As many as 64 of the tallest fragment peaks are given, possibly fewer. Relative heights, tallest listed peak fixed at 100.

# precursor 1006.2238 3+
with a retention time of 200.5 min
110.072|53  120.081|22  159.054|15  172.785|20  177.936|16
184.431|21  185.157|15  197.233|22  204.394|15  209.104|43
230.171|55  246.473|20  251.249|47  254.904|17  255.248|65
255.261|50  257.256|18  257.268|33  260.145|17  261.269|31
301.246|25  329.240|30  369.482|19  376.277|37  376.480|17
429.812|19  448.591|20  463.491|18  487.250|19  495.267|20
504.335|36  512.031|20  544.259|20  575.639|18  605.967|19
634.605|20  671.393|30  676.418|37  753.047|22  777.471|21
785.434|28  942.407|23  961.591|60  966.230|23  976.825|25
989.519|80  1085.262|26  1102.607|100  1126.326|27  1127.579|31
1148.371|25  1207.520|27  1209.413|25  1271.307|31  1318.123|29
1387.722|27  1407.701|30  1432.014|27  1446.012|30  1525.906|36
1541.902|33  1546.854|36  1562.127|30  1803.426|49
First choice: (+229.16)-VINDNFGIVEGLMSTVHAITATQK(+229.16) [0.90]
Calculated mass: 3015.6469 Da
Precursor mass error: +0.9 ppm
Explained intensity: 33%
Source protein: Glyceraldehyde-3-phosphate dehydrogenase (A0A3Q2G876)
Protein positions: 161-184
Species: Cyprinodon variegatus
Stretches of unproven order: I2-D4, F6-G7, V9-G11, L12-H17, A18-I19, A21-T22
Peak labels: 1102.607 (b8), 989.519 (b7), 961.591 (y7), 230.171 (intact tag), 110.072 (immonium H), 376.277 (y1), 676.418 (y4), 504.335 (y2), 671.393 (b4), 329.240 (b1), 785.434 (b5), 1387.722 (b11), 301.246 (a1), 120.081 (immonium F), 777.471 (y5)

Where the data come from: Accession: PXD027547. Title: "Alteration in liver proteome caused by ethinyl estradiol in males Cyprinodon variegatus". Material from Cyprinodon variegatus was analysed. The sample: run type: fraction series; material: liver; sex: male; TMT mix: 5 ethinyl estradiol 100 ng/L pools and 5 solvent control (DMSO) pools; time: 7 days exposure. The protease used was trypsin. Run on LTQ Orbitrap Elite.